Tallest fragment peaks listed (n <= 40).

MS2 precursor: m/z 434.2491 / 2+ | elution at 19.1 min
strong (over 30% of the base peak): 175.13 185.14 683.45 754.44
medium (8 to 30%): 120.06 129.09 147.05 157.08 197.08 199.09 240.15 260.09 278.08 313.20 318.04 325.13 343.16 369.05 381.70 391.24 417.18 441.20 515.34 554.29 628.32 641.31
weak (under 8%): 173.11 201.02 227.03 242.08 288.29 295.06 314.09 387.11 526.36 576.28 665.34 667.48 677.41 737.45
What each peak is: y2 (313.20), y3 (441.20), y4 (554.29), y5 (683.45), y6 (754.44), y6-NH3 (737.45), a2 (157.08), y1 or b2 (185.14)
Shortlist:
1. IAELQQR(+10) (99%)
Share of listed intensity explained: 42%
Bond coverage: 5 of 6
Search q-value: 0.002
Precursor neutral mass: 866.484 Da
Order not fixed by the main ion series: Q6-R7

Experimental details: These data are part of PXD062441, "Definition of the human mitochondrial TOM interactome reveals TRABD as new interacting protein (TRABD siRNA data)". Organism: Homo sapiens. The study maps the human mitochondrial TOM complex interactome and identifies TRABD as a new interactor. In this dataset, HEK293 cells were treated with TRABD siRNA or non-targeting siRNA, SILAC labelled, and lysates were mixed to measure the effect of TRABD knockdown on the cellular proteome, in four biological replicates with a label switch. Recorded for this sample: strain: HEK293 Flp-In T-REx; material: whole cell lysate; medium: SILAC DMEM high glucose with 10% dialyzed FBS; time: 72 h after siRNA transfection; silac mix: TRABD siRNA versus non-targeting siRNA. Protease for the digest: trypsin. Fragment spectra were generated by HCD and measured on Orbitrap Ascend. Fragment masses are of low resolution, good to about 0.5 m/z.